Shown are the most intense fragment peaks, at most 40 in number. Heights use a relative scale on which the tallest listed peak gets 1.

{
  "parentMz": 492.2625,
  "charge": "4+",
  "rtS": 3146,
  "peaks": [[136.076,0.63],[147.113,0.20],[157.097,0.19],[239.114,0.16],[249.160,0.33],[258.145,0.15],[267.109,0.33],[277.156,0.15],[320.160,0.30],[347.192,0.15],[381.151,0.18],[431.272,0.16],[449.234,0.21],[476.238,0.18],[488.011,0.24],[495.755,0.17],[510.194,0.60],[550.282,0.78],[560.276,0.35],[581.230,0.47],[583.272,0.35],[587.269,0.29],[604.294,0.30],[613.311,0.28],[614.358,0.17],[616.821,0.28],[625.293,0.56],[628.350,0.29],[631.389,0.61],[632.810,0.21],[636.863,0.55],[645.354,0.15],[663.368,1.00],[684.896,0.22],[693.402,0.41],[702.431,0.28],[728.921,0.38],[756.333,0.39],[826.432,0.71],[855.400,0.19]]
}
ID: HENEALWREVASLRQK (confidence 99%)
Formula: C85H136N28O26 | Calculated mass: 1965.0181 Da | Precursor error: +1.4 ppm | Source protein: Heat shock factor protein 1 (HSF1, Q00613) | Protein positions: 163-178 | Measured neutral mass: 1965.021 Da | Order not fixed by the main ion series: H1-E2, W7-E9, S12-L13, R14-Q15
Ions assigned: y1 147.113, y3 431.272, y5 631.389, y6 702.431, y10(2+) 636.863, y11(2+) 693.402, y12(2+) 728.921, b2 267.109, b3 381.151, b4 510.194, b5 581.230, b9(2+) 583.272, b10(2+) 632.810, y2-NH3 258.145, y5-NH3 614.358, y10-NH3(2+) 628.350, y11-NH3(2+) 684.896, a2 239.114

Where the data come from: Organism(s): Homo sapiens. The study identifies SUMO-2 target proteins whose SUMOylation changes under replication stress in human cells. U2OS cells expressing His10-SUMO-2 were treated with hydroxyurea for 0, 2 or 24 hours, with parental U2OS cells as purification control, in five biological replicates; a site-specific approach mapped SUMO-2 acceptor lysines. Experimental condition: strain: U2OS; treatment: untreated; time: 0 h; extract: His10-SUMO-2 conjugate purification (denaturing). The sample was digested using trypsin. How were the ions fragmented? By HCD.